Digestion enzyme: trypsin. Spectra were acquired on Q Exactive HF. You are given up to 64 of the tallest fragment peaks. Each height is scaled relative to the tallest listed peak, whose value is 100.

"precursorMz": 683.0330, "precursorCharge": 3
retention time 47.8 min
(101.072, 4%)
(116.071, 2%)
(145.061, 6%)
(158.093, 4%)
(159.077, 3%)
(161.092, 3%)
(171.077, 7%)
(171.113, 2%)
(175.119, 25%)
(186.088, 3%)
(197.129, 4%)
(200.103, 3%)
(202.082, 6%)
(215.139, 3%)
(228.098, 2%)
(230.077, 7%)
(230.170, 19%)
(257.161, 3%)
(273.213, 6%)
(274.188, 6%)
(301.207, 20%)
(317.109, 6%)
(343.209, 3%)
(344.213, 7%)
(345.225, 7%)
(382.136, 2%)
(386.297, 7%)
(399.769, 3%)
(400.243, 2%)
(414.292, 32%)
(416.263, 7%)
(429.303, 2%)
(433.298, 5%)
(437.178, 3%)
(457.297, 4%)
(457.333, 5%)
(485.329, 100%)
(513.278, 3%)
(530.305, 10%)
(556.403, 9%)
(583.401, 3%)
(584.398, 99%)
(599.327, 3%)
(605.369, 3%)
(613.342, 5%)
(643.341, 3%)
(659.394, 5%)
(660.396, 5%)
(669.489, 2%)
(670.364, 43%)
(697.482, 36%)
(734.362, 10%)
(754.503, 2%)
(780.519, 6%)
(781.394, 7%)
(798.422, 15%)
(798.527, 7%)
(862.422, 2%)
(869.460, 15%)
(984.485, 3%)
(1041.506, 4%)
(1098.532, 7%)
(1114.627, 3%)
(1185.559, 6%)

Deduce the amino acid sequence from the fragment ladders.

Charge 3+ and m/z 683.0330 put the neutral mass of the precursor at 2046.077 Da.

y series, read from the C-terminus, beginning at water plus a proton (19.018):
y1 175.119: +156.101 = R
y2 274.188: +99.069 = V
y3 345.225: +71.037 = A
y4 416.263: +71.038 = A
y5 530.305: +114.042 = N
y7 734.362: +204.057 = a gap that could be G + M(+15.99)
y8 862.422: +128.060 = Q
What is left from the last y ion to MH+: 1184.66 = a gap, left open

We read the b series from the N-terminus, starting from a proton (1.007):
b1 301.207: +300.200 = A with the terminal +229.16
b2 414.292: +113.085 = L/I
b3 485.329: +71.037 = A
b4 584.398: +99.069 = V
b5 697.482: +113.084 = L/I
b6 798.527: +101.045 = T
b 1114.627: +316.100 = a gap, left open

The complement of y 862.422 lies 71.04 from b 1114.627: A

What the steps support is [+229.1629]-ALAVLT[316.100]AQ[204.057]NAAVR; they leave the rest open. Mass does not tell L from I, so L stands for either.

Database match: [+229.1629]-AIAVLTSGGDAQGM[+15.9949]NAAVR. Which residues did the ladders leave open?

316.100 = SGGD (calculated 316.102)
204.057 = GM[+15.9949] (calculated 204.057)
The whole peptide comes to 2046.073 Da, against 2046.077 measured.

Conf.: almost certain
Identified fragments:
175.119  y1
274.188  y2
345.225  y3
416.263  y4
530.305  y5
734.362  y7
862.422  y8
301.207  b1
414.292  b2
485.329  b3
584.398  b4
697.482  b5
798.527  b6
1114.627  b10
158.093  y1-NH3
257.161  y2-NH3
513.278  y5-NH3
613.342  y6-CH4SO
670.364  y7-CH4SO
798.422  y8-CH4SO
869.460  y9-CH4SO
984.485  y10-CH4SO
1041.506  y11-CH4SO
1098.532  y12-CH4SO
1185.559  y13-CH4SO
780.519  b6-H2O
273.213  a1
386.297  a2
457.333  a3
556.403  a4
669.489  a5
145.061  int. SG
171.113  int. AV
186.088  int. QG
197.129  int. LT-H2O
200.103  int. AQ
202.082  int. SGG
215.139  int. LT
230.077  int. GGD
317.109  int. SGGD
101.072  immonium Q
230.170  intact tag